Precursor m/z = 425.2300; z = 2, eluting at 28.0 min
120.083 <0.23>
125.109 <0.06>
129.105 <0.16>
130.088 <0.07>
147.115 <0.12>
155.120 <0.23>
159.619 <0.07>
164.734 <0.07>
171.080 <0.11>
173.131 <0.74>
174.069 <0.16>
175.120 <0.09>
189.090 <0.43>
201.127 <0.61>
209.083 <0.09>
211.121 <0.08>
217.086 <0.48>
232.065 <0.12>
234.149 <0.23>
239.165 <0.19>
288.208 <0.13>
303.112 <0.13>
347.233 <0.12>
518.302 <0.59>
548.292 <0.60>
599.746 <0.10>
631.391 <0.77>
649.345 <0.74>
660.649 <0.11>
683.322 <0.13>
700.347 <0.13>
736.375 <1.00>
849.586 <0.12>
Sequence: ISMRQSK (more likely than not, 80%); alternatively ISDQKMK (less likely, 15%)
Observed mass: 848.445 Da
Fragment assignments, assuming the first: {"147.115": "y1 +K", "234.149": "y2 +S", "518.302": "y4 +RQ", "649.345": "y5 +M", "736.375": "y6 +S", "201.127": "b2 +IS", "129.105": "y1-H2O", "130.088": "y1-NH3", "173.131": "a2"}

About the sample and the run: In terms of species, the sample is from Homo sapiens. Peptides were produced with trypsin as the protease. Fragmented using HCD.